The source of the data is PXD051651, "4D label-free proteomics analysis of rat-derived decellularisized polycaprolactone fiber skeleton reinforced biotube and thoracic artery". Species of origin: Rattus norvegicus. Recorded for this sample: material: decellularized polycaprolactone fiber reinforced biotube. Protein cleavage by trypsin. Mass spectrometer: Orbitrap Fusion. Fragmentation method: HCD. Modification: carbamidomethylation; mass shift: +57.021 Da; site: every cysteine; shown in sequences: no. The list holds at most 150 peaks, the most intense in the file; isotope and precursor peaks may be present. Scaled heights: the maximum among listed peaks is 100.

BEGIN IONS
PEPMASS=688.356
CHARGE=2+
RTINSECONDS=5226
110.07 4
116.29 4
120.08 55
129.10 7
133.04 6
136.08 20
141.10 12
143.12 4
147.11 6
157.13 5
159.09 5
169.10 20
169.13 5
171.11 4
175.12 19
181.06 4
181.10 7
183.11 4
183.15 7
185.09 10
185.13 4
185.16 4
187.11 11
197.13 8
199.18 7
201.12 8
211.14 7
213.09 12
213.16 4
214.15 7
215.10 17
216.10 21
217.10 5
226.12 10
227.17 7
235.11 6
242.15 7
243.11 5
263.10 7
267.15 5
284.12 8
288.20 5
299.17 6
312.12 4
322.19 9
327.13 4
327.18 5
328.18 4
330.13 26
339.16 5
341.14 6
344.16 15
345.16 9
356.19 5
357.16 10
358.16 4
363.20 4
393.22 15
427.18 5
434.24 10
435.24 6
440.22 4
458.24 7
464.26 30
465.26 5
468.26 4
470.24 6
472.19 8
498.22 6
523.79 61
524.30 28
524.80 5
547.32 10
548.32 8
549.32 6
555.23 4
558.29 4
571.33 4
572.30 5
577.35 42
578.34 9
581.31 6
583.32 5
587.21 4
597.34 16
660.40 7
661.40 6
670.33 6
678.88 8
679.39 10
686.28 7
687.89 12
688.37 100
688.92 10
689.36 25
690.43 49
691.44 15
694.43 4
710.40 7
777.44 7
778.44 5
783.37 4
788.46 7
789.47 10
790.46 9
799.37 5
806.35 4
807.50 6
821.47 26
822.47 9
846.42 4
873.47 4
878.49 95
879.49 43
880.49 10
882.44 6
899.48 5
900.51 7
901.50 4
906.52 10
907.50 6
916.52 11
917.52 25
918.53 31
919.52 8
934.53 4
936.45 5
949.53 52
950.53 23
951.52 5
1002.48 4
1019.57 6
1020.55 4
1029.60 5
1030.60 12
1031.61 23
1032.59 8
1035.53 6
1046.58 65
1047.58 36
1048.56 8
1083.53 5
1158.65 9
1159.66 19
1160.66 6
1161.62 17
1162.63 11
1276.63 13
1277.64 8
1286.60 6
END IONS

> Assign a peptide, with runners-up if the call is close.
VDDPAGMLLAAFR
How sure: 0.99

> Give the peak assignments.
120.08 -> imm. F, 141.10 -> int PA-CO, 157.13 -> int LA-CO, 169.10 -> int PA, 175.12 -> y_1, 185.09 -> int DP-CO, 185.13 -> int LA, 187.11 -> a_2, 199.18 -> int LL-CO, 213.09 -> int DP, 215.10 -> b_2, 226.12 -> int PAG, 227.17 -> int LL, 284.12 -> int DPA, 312.12 -> b_3-H2O, 322.19 -> y_2, 330.13 -> b_3, 341.14 -> int DPAG, 357.16 -> int PAGM, 358.16 -> int PAGM isotope, 393.22 -> y_3, 427.18 -> b_4, 464.26 -> y_4, 465.26 -> y_4 isotope, 498.22 -> b_5, 523.79 -> y_10++, 524.30 -> y_10++ isotope, 524.80 -> y_10++ 2nd isotope, 555.23 -> b_6, 572.30 -> y_11-H2O++, 577.35 -> y_5, 578.34 -> y_5 isotope, 581.31 -> y_11++, 686.28 -> b_7, 690.43 -> y_6, 691.44 -> y_6 isotope, 799.37 -> b_8, 821.47 -> y_7, 822.47 -> y_7 isotope, 878.49 -> y_8, 879.49 -> y_8 isotope, 949.53 -> y_9, 950.53 -> y_9 isotope, 1046.58 -> y_10, 1047.58 -> y_10 isotope, 1161.62 -> y_11, 1162.63 -> y_11 isotope, 1276.63 -> y_12, 1277.64 -> y_12 isotope

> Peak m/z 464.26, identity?
The annotation at m/z 464.26 is y_4, which stands for the last 4 residues (AAFR), charge 1+.